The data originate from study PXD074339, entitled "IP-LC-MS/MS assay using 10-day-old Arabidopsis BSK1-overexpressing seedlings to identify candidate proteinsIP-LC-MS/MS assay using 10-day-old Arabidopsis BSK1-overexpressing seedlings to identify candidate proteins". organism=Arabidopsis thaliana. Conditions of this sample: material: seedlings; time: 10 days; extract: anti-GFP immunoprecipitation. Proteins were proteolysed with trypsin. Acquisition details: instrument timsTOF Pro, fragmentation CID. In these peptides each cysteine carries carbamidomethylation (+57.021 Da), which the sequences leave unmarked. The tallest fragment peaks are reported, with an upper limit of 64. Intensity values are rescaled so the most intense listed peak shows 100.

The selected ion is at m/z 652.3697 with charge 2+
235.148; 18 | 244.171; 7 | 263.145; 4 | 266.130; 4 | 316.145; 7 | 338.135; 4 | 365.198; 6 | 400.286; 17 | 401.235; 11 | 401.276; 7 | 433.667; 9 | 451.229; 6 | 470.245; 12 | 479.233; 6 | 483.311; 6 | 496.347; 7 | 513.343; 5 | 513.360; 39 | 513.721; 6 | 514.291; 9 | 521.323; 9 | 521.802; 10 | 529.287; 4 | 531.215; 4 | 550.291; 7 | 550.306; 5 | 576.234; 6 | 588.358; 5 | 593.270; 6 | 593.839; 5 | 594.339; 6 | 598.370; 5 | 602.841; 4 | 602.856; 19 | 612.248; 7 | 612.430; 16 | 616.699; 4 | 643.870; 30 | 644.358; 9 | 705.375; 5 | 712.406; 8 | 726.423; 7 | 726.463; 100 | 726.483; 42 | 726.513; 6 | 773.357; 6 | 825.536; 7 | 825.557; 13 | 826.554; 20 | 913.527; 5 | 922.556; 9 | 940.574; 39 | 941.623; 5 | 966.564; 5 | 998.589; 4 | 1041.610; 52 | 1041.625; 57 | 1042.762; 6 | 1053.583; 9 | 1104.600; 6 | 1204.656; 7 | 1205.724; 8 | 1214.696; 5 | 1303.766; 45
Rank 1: VYTDVNVIRPK (99%)
Mods: none; Mass error: -3.6 ppm; Share of listed intensity explained: 36%; Backbone bonds with an ion: 7 of 10; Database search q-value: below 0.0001; Measured neutral mass: 1302.725 Da
What each peak is:
235.148; 18 (a2) | 244.171; 7 (unknown) | 263.145; 4 (unknown) | 266.130; 4 (unknown) | 316.145; 7 (unknown) | 338.135; 4 (unknown) | 365.198; 6 (unknown) | 400.286; 17 (unknown) | 401.235; 11 (unknown) | 401.276; 7 (unknown) | 433.667; 9 (unknown) | 451.229; 6 (unknown) | 470.245; 12 (unknown) | 479.233; 6 (unknown) | 483.311; 6 (unknown) | 496.347; 7 (unknown) | 513.343; 5 (y4) | 513.360; 39 (unknown) | 513.721; 6 (unknown) | 514.291; 9 (unknown) | 521.323; 9 (unknown) | 521.802; 10 (unknown) | 529.287; 4 (unknown) | 531.215; 4 (unknown) | 550.291; 7 (unknown) | 550.306; 5 (unknown) | 576.234; 6 (unknown) | 588.358; 5 (unknown) | 593.270; 6 (unknown) | 593.839; 5 (y10-H2O++) | 594.339; 6 (y10-H2O++ isotope) | 598.370; 5 (unknown) | 602.841; 4 (y10++) | 602.856; 19 (unknown) | 612.248; 7 (unknown) | 612.430; 16 (y5) | 616.699; 4 (unknown) | 643.870; 30 (prec-NH3++) | 644.358; 9 (unknown) | 705.375; 5 (unknown) | 712.406; 8 (unknown) | 726.423; 7 (unknown) | 726.463; 100 (y6) | 726.483; 42 (unknown) | 726.513; 6 (unknown) | 773.357; 6 (unknown) | 825.536; 7 (y7) | 825.557; 13 (unknown) | 826.554; 20 (unknown) | 913.527; 5 (unknown) | 922.556; 9 (y8-H2O) | 940.574; 39 (y8) | 941.623; 5 (unknown) | 966.564; 5 (unknown) | 998.589; 4 (unknown) | 1041.610; 52 (y9) | 1041.625; 57 (unknown) | 1042.762; 6 (unknown) | 1053.583; 9 (unknown) | 1104.600; 6 (unknown) | 1204.656; 7 (y10) | 1205.724; 8 (unknown) | 1214.696; 5 (unknown) | 1303.766; 45 (unknown)